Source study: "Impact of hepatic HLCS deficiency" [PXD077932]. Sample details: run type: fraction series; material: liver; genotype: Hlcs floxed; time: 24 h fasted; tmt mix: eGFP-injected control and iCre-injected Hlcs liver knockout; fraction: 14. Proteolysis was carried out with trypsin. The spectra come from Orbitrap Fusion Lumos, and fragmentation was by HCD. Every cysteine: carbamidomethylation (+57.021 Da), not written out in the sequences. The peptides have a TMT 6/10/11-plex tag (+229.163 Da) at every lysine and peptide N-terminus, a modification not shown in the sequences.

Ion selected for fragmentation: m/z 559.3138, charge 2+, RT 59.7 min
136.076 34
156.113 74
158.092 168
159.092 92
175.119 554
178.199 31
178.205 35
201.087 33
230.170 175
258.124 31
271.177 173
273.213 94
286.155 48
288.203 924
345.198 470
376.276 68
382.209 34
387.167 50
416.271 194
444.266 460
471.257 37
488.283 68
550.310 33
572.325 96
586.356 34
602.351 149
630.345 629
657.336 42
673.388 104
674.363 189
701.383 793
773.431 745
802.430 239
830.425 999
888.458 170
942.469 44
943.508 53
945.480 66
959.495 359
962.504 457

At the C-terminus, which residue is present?
That is arginine (R).

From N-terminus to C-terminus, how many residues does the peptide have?
7 amino acid residues.

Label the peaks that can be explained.
175.119 (y_1 +R); 288.203 (y_2 +L); 488.283 (y_4 +AE); 674.363 (y_5 +W); 773.431 (y_6 +V); 345.198 (b_1 +D); 444.266 (b_2 +V); 630.345 (b_3 +W); 701.383 (b_4 +A); 830.425 (b_5 +E); 943.508 (b_6 +L); 158.092 (y_1-NH3); 271.177 (y_2-NH3); 471.257 (y_4-NH3); 657.336 (y_5-NH3); 416.271 (a_2); 602.351 (a_3); 673.388 (a_4); 802.430 (a_5); 550.310 (p-H2O 2+); 201.087 (AE internal); 258.124 (WA internal); 286.155 (VW internal); 387.167 (WAE internal); 159.092 (immonium W); 230.170 (tag ion)

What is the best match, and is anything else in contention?
DVWAELR
Est. probability: 99%

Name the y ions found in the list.
y1, y2, y4, y5 and y6.

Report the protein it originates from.
Carnitine O-palmitoyltransferase 2, mitochondrial (Cpt2, P52825), residues 297 to 303.

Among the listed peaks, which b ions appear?
b1, b2, b3, b4, b5 and b6.